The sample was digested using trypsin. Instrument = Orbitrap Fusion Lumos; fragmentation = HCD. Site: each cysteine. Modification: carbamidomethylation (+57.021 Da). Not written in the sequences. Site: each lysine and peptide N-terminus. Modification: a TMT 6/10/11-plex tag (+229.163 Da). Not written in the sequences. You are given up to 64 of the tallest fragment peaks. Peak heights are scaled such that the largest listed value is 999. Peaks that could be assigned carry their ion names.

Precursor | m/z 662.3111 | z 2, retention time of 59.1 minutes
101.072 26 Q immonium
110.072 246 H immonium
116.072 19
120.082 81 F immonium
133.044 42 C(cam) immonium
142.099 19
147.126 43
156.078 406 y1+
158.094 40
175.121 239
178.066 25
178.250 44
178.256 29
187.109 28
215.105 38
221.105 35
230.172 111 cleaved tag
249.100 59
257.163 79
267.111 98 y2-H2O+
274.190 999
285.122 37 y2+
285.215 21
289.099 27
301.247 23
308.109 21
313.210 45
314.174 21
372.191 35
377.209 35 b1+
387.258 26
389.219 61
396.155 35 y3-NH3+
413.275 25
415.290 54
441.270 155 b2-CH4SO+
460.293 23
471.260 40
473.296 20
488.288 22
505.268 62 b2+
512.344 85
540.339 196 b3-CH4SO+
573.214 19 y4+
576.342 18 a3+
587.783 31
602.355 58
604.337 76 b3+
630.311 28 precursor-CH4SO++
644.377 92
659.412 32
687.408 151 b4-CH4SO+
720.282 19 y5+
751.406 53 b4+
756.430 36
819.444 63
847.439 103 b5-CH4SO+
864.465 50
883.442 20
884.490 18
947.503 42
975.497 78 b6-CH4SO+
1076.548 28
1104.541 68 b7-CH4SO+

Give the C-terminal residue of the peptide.
Histidine, i.e. H.

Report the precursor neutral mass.
Mass (neutral) 1322.608 Da, computed as (m/z − 1.00728) × 2.

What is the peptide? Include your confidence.
M(+15.99)QVFCQEH (99%)

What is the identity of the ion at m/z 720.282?
Peak at m/z 720.282, assigned y5+: the last 5 residues (FCQEH), charge 1+.

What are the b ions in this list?
b1, b2, b3 and b4.

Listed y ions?
y1, y2, y4 and y5.